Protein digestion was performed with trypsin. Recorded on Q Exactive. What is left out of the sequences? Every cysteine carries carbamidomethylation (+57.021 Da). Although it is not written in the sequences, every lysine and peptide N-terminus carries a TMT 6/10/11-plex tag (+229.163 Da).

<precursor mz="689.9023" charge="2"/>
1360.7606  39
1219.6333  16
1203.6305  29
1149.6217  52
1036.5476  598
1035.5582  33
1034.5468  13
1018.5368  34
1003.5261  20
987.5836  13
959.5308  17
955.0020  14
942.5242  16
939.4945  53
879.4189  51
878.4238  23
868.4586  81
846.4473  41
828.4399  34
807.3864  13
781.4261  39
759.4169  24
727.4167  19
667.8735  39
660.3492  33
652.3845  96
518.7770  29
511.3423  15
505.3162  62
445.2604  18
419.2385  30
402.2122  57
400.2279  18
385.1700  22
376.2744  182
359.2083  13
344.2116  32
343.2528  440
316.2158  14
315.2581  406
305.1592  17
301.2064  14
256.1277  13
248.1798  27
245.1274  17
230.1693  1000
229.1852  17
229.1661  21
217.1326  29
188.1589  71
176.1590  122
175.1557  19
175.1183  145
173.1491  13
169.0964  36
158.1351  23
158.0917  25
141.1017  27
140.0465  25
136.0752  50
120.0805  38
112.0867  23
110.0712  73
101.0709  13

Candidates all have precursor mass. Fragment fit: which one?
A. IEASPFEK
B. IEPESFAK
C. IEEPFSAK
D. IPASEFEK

D, namely IPASEFEK.

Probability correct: 99%
Marked peaks: 230.17 whole tag, 1036.55 y7, 343.25 b1, 315.26 a1, 376.27 y1, 652.38 y3, 868.46 y5, 505.32 y2, 939.49 y6, 781.43 y4, 120.08 immonium F, 169.10 int PA, 1018.54 y7-H2O, 518.78 y7^2, 141.10 int PA-CO, 385.17 int PASE, 1003.53 b7, 727.42 b5, 511.34 b3, 256.13 int PAS